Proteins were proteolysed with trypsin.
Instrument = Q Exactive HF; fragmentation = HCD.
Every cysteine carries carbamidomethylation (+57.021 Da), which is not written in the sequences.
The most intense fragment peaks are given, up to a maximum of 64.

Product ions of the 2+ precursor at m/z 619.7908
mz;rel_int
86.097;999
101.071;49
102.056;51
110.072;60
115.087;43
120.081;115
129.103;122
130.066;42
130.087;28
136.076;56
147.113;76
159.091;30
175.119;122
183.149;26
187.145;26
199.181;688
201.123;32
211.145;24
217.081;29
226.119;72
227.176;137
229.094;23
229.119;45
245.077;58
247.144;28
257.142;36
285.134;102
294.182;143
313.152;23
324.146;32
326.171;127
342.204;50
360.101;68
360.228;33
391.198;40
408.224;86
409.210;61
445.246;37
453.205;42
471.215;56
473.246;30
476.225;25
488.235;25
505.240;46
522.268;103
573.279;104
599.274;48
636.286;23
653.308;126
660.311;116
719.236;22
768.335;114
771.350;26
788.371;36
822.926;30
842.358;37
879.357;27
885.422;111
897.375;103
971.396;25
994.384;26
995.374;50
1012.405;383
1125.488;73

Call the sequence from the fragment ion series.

Neutral mass 1237.567 Da (precursor m/z 619.7908, 2+).

y series, reading in from the C-terminus, initial value water plus a proton (19.018):
y1 147.113: +128.095 = K
y2 294.182: +147.069 = F
y3 408.224: +114.042 = N
y4 522.268: +114.044 = N
y5 653.308: +131.040 = M
y6 768.335: +115.027 = D
y7 897.375: +129.040 = E
y8 1012.405: +115.030 = D
y9 1125.488: +113.083 = L/I
From the final y ion to the whole peptide (MH+): 113.09 = L/I

In the b series, reading runs from the N-terminus and begins at a proton (1.007):
b2 227.176: +226.169 = possibly L/I + L/I
b3 342.204: +115.028 = D

Assigned peptide LLDEDMNNFK, theoretical mass 1237.565 Da. Caveat: nothing in these steps tells L from I.

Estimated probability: 0.99
Peaks accounted for: 86.097 -> imm. L/I | 102.056 -> imm. E | 120.081 -> imm. F | 129.103 -> y(1)-18 | 130.087 -> y(1)-17 | 147.113 -> y(1) | 199.181 -> a(2) | 201.123 -> int LD-28 | 217.081 -> int DE-28 | 227.176 -> b(2) | 229.094 -> int NN | 229.119 -> int LD | 245.077 -> int DE | 294.182 -> y(2) | 342.204 -> b(3) | 391.198 -> y(3)-17 | 408.224 -> y(3) | 505.240 -> y(4)-17 | 522.268 -> y(4) | 636.286 -> y(5)-17 | 653.308 -> y(5) | 768.335 -> y(6) | 897.375 -> y(7) | 995.374 -> y(8)-17 | 1012.405 -> y(8) | 1125.488 -> y(9)
Probable co-eluting peptide: HFWQQDEPQSPWDR (3+, m/z 619.28): 175.119 -> y(1) | 285.134 -> b(2) | 471.215 -> b(3) | 476.225 -> y(3) | 573.279 -> y(4) | 599.274 -> b(4) | 660.311 -> y(5) | 788.371 -> y(6) | 842.358 -> b(6) | 885.422 -> y(7) | 971.396 -> b(7)